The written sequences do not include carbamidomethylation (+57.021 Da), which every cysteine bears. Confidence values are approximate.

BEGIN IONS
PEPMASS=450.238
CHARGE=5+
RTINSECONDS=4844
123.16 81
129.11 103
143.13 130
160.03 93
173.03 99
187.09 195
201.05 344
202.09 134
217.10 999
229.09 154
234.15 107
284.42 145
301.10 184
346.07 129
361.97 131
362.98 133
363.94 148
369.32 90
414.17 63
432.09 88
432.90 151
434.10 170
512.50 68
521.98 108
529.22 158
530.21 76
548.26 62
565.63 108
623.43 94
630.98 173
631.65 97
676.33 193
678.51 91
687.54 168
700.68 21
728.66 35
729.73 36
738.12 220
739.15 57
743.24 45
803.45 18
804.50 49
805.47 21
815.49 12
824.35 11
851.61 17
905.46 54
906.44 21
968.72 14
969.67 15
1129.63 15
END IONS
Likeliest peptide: DLANDIMTLMSHTKPYIRK
Estimated confidence: 0.99
Next best: none close
PTMs: none; Calculated mass: 2246.1551 Da; Neutral mass: 2246.154 Da
Interpreted peaks:
ion	m/z
y5	676.33
y6	804.50
y7	905.46
y8++	521.98
y9	1129.63
y9++	565.63
y10++	630.98
y11++	687.54
y12++	738.12
b2	229.09
b4	414.17
b5	529.22
y1-H2O	129.11
y11-H2O++	678.51
a2	201.05
y6 isotope	805.47
y7 isotope	906.44

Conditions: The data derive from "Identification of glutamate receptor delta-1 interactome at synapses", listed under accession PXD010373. Sample: Mus musculus. The sample: strain: Swiss; material: brain synaptic membrane fraction; time: postnatal day 15; extract: immunoprecipitation, on-bead tryptic digest. Enzyme used for proteolysis: trypsin. Instrument = Orbitrap Fusion Lumos; fragmentation = HCD. Fragment masses are of low resolution, good to about 0.5 m/z.